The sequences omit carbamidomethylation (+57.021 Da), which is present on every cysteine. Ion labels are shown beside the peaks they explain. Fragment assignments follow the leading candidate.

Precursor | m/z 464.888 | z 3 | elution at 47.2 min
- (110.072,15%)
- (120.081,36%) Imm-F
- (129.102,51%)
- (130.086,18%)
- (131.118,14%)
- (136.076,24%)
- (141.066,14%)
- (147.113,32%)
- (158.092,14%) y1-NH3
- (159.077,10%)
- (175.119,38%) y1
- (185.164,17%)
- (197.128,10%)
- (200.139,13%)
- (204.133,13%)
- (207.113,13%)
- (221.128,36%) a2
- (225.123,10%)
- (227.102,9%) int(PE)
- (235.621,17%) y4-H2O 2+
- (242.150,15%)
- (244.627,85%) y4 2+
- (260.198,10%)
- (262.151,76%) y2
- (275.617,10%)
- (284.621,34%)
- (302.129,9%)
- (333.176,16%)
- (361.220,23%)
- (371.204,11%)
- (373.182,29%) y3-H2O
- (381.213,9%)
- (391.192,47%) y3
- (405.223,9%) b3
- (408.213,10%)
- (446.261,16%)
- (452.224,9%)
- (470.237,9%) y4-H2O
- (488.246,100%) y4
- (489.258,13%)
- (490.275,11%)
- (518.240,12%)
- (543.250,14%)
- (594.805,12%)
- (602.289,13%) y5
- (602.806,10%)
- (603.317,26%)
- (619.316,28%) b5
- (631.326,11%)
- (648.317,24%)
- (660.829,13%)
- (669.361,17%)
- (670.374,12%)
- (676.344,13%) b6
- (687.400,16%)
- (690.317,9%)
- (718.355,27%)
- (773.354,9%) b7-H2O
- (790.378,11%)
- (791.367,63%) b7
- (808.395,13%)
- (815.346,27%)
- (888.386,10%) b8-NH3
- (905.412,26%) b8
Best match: TFRVDGDNPESR [0.99]
Mods: none | Chemical formula: C57H89N19O22 | Calculated monoisotopic mass: 1391.6430 Da | Bond coverage: 8 of 11 | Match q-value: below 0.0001 | Protein: Integrin beta-4 (Itgb4, A2A863) | Position in protein: 1685-1696 | Protein's organism: Mus musculus | Residues the ladder does not order: T1-R3, V4-D5
Further peaks fit a co-eluting peptide: KQNM(ox)ILSDEAVK (3+, m/z 464.58): y1 147.113, b3 371.204, y4 446.261, b4 518.240, b5 631.326, y6 648.317

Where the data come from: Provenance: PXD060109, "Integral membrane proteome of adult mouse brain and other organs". The biological source of the sample is Mus musculus. Conditions of this sample: genotype: wild type; material: intestine; extract: integral membrane fraction (carbonate-extracted); time: adult. The protease here was trypsin.